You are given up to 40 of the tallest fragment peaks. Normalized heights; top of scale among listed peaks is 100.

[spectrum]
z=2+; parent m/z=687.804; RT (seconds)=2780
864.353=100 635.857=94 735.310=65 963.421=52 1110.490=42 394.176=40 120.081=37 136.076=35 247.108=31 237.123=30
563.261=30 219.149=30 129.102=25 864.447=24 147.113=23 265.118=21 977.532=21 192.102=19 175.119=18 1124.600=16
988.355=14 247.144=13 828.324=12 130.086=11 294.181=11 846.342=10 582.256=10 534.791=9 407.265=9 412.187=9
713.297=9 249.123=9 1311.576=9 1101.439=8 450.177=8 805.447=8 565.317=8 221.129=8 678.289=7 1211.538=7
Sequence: YTFVEGDIC[Carbamidomethyl]DR (0.99)
Formula: C59H87N15O21S
Calculated monoisotopic mass: 1373.5922 Da
Share of listed intensity explained: 64%
Backbone bonds with an ion: 9 of 10
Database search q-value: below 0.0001
Measured neutral mass: 1373.593 Da
Residues the ladder does not order: C9-D10
Annotation:
| m/z | ion |
|---|---|
| 120.081 | Imm-F |
| 136.076 | Imm-Y |
| 175.119 | y(1) |
| 219.149 | int(FV-CO) |
| 221.129 | int(TF-CO) |
| 237.123 | a(2) |
| 247.108 | b(2)-H2O |
| 247.144 | int(FV) |
| 249.123 | int(TF) |
| 265.118 | b(2) |
| 394.176 | b(3)-H2O |
| 412.187 | b(3) |
| 450.177 | y(3) |
| 563.261 | y(4) |
| 678.289 | y(5) |
| 735.310 | y(6) |
| 846.342 | y(7)-H2O |
| 864.353 | y(7) |
| 963.421 | y(8) |
| 1110.490 | y(9) |
| 1211.538 | y(10) |

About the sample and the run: Species listed for the study: Sulfurospirillum multivorans and Sulfurospirillum cavolei NBRC 109482. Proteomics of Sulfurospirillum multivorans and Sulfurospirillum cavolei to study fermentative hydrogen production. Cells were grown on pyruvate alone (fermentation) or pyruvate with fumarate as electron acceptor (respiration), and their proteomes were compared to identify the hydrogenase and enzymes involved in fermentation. Proteolysis: trypsin. Which instrument and fragmentation? Orbitrap Fusion and HCD.